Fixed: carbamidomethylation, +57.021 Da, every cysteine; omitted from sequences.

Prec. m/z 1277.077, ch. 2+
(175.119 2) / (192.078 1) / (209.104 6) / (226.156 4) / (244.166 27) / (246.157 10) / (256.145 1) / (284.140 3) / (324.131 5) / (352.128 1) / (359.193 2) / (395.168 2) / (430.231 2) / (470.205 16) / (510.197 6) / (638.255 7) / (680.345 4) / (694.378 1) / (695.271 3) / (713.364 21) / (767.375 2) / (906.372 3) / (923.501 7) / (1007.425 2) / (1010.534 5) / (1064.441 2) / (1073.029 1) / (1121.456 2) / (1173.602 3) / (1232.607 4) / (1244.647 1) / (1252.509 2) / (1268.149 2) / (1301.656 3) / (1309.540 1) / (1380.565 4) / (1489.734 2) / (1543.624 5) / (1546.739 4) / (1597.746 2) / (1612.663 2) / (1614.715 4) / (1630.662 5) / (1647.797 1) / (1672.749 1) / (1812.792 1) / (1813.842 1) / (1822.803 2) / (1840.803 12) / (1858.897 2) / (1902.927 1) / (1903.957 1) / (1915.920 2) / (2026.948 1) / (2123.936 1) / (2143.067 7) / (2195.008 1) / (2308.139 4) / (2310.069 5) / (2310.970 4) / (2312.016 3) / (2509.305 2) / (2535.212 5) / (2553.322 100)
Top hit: AHDADQGPNTGGMGAYSPLPWADPK
How sure: firm
Modified residues: none
Calculated mass: 2552.1390 Da
Explained intensity: 53%
Cleavages seen: 19 of 24
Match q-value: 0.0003
Protein match: Phosphoribosylamine--glycine ligase (purD, A0ABY3Z2V5)
Organism: Streptomyces rimosus
Residues the ladder does not order: A1-H2, P8-N9, P18-L19, P20-W21, P24-K25
Assignments: 244.166 y2, 359.193 y3, 430.231 y4, 713.364 y6, 923.501 y8, 1010.534 y9, 1173.602 y10, 1244.647 y11, 1301.656 y12, 1489.734 y14, 1546.739 y15, 1647.797 y16, 1858.897 y18, 1915.920 y19, 209.104 b2, 324.131 b3, 395.168 b4, 510.197 b5, 638.255 b6, 695.271 b7, 906.372 b9, 1007.425 b10, 1064.441 b11, 1121.456 b12, 1252.509 b13, 1309.540 b14, 1380.565 b15, 1543.624 b16, 1630.662 b17, 1840.803 b19, 2123.936 b21, 226.156 y2-H2O, 2026.948 y20-NH3, 1612.663 b17-H2O, 1822.803 b19-H2O, 1812.792 a19, 256.145 int PW-CO, 284.140 int PW, 470.205 int PWAD, 680.345 int PLPWAD

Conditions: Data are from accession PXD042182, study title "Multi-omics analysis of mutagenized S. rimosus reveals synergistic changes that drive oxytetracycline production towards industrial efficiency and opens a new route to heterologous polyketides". The sample analysed here came from Streptomyces rimosus subsp. rimosus. The sample: material: cells. Digestion of the proteins employed trypsin. Which instrument? Q Exactive HF. The software merged each recognised isotope cluster into one peak at charge 1.